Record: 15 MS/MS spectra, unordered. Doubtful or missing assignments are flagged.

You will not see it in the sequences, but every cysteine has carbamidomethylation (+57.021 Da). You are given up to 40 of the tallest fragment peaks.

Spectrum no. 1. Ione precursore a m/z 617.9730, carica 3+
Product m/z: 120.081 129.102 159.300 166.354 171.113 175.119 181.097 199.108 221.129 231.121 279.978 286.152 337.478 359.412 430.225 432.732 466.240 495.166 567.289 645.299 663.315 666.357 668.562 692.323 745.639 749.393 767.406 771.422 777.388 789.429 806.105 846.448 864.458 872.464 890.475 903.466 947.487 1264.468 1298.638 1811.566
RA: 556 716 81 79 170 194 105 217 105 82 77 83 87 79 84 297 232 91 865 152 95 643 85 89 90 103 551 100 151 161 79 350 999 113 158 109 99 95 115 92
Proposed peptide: KVPS[+79.9663]FTFTPTVTYQR
How sure: 40%
Other possibilities: KVPSFTFT[+79.9663]PTVTYQR 40%; KVPSFT[+79.9663]FTPTVTYQR 20%
Peak identities, taking the likeliest candidate:
120.081  imm(F)
171.113  internal TP-CO
175.119  y1
181.097  internal TP-H2O
199.108  internal TP
286.152  y2-NH3
432.732  y7++
466.240  y3
567.289  y4
666.357  y5
749.393  y6-H2O
767.406  y6
789.429  b7-H3PO4
846.448  y7-H2O
864.458  y7
890.475  b8-H3PO4
947.487  y8-H2O

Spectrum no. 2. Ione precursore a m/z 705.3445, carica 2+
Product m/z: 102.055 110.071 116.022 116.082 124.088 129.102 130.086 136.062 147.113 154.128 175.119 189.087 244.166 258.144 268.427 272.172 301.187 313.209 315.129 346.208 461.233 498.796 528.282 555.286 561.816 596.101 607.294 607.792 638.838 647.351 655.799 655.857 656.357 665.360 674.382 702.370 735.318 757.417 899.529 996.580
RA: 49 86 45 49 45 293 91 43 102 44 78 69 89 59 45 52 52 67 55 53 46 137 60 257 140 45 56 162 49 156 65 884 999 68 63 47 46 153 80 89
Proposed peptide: unknown

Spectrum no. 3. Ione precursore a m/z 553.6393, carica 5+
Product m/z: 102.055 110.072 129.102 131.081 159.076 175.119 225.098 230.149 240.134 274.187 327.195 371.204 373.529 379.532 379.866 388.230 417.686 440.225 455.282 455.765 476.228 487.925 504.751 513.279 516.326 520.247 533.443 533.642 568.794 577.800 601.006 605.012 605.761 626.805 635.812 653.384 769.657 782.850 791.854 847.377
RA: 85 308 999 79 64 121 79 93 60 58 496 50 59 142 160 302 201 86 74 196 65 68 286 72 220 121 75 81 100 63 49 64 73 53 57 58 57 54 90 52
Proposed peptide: no reliable match

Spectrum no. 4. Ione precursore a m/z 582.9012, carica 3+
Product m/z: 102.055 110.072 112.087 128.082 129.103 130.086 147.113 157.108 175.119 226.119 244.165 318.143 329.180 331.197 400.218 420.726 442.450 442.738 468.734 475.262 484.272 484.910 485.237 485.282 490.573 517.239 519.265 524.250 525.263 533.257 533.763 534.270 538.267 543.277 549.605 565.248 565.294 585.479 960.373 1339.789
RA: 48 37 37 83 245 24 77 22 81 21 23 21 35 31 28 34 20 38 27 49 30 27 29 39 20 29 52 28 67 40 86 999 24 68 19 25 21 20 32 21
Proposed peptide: no reliable match

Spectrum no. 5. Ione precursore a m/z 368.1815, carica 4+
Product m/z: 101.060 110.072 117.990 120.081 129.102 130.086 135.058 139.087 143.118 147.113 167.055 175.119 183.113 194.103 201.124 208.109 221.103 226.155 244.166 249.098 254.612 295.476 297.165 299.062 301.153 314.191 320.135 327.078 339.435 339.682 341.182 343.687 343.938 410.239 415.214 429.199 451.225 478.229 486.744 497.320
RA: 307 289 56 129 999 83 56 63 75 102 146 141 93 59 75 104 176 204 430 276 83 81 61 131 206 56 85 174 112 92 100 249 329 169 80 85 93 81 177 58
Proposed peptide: no peptide assigned

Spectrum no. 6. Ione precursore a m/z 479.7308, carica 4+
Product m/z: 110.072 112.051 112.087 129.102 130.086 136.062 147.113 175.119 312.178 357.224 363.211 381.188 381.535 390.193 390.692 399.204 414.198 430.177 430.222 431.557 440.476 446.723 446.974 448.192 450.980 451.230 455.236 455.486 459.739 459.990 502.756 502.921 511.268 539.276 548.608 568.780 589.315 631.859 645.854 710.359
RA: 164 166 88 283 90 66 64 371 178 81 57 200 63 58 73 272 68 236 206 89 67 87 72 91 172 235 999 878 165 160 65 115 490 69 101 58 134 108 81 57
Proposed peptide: not identified

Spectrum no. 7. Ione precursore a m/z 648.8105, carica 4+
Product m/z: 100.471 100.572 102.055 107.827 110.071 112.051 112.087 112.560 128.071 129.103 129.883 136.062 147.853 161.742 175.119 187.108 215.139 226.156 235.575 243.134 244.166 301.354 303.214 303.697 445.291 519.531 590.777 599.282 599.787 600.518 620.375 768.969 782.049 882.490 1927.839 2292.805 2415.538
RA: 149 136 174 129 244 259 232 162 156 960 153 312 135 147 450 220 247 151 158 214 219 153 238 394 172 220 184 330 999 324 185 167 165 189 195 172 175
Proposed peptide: unidentified

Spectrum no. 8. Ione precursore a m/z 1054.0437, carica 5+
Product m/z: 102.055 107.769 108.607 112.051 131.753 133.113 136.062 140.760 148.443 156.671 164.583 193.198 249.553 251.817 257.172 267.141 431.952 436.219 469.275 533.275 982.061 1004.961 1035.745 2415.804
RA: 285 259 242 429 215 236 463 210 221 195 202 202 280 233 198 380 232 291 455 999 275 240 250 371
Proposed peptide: unidentified

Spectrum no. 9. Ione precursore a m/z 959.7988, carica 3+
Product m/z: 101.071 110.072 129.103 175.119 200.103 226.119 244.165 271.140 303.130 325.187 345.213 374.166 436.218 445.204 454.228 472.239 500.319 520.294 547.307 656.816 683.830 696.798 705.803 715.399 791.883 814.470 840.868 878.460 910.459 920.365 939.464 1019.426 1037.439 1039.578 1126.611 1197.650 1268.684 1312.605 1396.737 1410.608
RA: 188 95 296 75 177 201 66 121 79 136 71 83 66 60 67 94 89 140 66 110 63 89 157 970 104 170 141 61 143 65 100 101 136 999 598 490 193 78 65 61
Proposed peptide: none found

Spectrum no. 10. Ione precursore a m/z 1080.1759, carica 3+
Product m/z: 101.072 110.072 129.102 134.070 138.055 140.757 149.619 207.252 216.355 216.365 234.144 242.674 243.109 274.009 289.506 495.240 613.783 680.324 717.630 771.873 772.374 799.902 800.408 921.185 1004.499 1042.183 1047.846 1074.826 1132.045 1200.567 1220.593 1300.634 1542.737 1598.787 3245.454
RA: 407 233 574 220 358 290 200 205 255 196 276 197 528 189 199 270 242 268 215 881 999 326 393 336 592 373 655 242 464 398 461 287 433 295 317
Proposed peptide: not identified

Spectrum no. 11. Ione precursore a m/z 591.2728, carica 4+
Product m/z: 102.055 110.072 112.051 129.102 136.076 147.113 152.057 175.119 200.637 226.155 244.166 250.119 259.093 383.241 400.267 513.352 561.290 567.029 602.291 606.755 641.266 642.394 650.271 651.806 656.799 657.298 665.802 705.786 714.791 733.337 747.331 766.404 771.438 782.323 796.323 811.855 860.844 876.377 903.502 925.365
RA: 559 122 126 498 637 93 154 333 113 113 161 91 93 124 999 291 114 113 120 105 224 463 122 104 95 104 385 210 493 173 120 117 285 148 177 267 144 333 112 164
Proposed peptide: no confident match

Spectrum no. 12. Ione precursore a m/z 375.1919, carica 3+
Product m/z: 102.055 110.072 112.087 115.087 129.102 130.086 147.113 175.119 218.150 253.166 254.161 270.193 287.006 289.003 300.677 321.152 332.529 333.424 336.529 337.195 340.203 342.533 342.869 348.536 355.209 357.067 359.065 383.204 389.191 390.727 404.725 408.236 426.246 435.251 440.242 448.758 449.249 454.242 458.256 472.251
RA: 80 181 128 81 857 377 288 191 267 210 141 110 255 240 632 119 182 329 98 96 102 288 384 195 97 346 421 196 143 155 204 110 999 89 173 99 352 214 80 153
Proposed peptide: IRSS[+79.9663]PREAK
How sure: 95%
Modified residues: phosphorylation on S4 | Chemical formula: C43H79N16O17P | Calculated mass: 1122.5547 Da | Precursor error: -0.7 ppm | Residues the ladder does not order: I1-R2, S3-S4, P5-R6
Peak identities:
102.055  imm(E)
112.087  imm(R-NH3)
129.102  y1-H2O
130.086  y1-NH3
147.113  y1
218.150  y2
253.166  b2-NH3
270.193  b2
300.677  y5++
342.533  precursor-H3PO4+++
383.204  internal PRE
389.191  b6++
404.725  b7-H3PO4++
426.246  b4-H3PO4
440.242  b8-H3PO4++
454.242  internal PREA

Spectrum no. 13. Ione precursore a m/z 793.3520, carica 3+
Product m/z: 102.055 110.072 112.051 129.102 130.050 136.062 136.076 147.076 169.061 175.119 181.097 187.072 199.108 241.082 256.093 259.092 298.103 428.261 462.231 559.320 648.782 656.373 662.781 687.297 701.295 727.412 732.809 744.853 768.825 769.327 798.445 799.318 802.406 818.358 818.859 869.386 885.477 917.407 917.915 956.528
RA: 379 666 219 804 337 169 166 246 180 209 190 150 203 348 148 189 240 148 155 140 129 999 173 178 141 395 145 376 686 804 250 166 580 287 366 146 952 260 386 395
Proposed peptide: unassigned

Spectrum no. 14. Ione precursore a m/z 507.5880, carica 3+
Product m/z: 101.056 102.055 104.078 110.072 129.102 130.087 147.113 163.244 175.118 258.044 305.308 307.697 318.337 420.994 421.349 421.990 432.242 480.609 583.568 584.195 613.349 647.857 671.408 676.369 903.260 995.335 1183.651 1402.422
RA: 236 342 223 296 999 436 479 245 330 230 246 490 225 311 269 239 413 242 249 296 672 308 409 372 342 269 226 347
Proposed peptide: not identified

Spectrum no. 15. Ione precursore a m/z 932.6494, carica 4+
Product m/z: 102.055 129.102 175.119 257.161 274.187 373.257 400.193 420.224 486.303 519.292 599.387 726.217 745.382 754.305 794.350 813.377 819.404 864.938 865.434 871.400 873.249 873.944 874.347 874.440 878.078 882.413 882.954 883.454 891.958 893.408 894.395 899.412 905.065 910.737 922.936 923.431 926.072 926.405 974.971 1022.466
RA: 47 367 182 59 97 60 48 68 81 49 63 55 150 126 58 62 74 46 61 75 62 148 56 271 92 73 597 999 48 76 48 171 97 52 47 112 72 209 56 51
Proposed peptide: no peptide assigned

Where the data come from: The sample is from Homo sapiens. Source instrument: Q Exactive HF.